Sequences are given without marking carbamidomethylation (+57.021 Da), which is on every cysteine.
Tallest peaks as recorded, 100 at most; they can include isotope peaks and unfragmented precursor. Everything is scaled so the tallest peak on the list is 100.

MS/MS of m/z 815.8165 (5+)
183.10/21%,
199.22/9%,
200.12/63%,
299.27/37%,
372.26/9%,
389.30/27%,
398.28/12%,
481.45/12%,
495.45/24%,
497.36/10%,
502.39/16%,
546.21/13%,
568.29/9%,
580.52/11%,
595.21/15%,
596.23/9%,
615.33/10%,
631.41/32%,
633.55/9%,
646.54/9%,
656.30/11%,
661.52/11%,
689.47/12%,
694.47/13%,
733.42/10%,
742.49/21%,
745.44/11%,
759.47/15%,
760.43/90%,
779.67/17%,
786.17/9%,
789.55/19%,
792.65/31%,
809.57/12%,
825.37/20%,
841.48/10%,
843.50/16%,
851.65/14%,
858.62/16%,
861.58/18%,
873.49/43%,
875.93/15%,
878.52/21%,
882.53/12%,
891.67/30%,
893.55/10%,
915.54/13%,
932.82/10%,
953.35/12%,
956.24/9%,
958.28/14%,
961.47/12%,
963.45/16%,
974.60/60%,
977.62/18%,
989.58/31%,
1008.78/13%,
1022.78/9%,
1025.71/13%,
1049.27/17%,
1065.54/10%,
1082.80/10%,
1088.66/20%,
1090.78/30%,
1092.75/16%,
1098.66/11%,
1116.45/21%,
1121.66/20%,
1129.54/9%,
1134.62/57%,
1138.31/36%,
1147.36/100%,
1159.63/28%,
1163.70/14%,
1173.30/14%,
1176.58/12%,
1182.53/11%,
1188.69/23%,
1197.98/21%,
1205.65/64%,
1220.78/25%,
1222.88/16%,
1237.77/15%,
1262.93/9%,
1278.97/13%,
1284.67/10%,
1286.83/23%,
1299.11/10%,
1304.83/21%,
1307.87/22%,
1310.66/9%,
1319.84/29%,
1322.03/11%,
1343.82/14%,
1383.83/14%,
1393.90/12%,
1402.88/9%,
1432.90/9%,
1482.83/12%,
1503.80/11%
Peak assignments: b2-17 = 183.10, b2 = 200.12, b3 = 299.27, y3-17 = 372.26, y3 = 389.30, b4 = 398.28, b5 = 497.36, y4 = 502.39, y5 = 631.41, y6 = 760.43, b16^2 = 841.48, y7 = 873.49, b8 = 893.55, y8 = 974.60, y18^2 = 1049.27, y19^2 = 1098.66, y9 = 1134.62, y20-18^2 = 1138.31, y20^2 = 1147.36, b11-17 = 1159.63, y21^2 = 1197.98, y10 = 1205.65, b24^2 = 1286.83, y23^2 = 1307.87, y25^2 = 1393.90, y12 = 1432.90, y13 = 1503.80
Hits:
1) AQVVVMQHPSVITAGYTPVFHAHTAQVACTIEEINQK: 0.99
Molecular formula: C180H284N50O54S2 | Precursor error: +0.1 ppm | Intensity explained: 44% | Observed mass: 4074.046 Da

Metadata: The sample: run type: fraction series; organism: Candidatus Nanohaloarchaeum antarcticus with Halorubrum lacusprofundi (enrichment co-culture); material: cells (whole cell protein extract); extract: SDS-PAGE gel slice, in-gel trypsin digest; fraction: gel slice 52-95 kDa. Enzymatic digestion was performed using trypsin. Mass spectrometer used: Orbitrap Fusion Lumos. Fragment tolerance: 0.5 m/z.